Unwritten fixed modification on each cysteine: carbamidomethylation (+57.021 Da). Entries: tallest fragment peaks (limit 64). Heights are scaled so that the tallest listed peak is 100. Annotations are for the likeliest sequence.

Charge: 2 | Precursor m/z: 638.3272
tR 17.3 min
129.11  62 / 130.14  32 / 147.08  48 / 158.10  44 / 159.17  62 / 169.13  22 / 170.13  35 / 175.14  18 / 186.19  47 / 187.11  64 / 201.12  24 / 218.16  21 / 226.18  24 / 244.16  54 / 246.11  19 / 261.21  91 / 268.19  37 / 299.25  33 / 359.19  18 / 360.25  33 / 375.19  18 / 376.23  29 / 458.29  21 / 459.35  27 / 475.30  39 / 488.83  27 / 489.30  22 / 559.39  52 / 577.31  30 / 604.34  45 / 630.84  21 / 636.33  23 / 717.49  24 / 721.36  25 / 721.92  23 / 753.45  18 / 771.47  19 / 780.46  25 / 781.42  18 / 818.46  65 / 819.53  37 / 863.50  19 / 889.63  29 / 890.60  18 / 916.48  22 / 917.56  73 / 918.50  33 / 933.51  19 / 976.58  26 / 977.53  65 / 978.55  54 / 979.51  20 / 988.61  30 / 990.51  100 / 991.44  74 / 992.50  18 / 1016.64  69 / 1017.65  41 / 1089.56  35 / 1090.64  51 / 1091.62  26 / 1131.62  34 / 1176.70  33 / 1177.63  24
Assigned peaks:
147.08 → y1 +K
261.21 → y2 +N
376.23 → y3 +D
475.30 → y4 +V
604.34 → y5 +E
717.49 → y6 +I
818.46 → y7 +T
933.51 → y8 +D
990.51 → y9 +G
1089.56 → y10 +V
1176.70 → y11 +S
187.11 → b2 +VS
458.29 → b5 +VGD
559.39 → b6 +T
129.11 → y1-H2O
916.48 → y8-NH3
169.13 → b2-H2O
268.19 → b3-H2O
159.17 → a2
359.19 → y3-NH3 or y6++
819.53 → y7 isotope
991.44 → y9 isotope
1177.63 → y11 isotope
Peptide call: VSVGDTIEVDNK, 99%
Modified residues: none
Share of listed intensity explained: 44%
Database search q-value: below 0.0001
Source protein: Peptidyl-prolyl cis-trans isomerase (Nmar_1730, A9A2U9)
Measured neutral mass: 1274.640 Da

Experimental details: Sample species: Nitrosopumilus maritimus SCM1. The proteins underwent trypsin digestion. The instrument was Orbitrap Fusion. Fragment masses are of low resolution, good to about 0.5 m/z.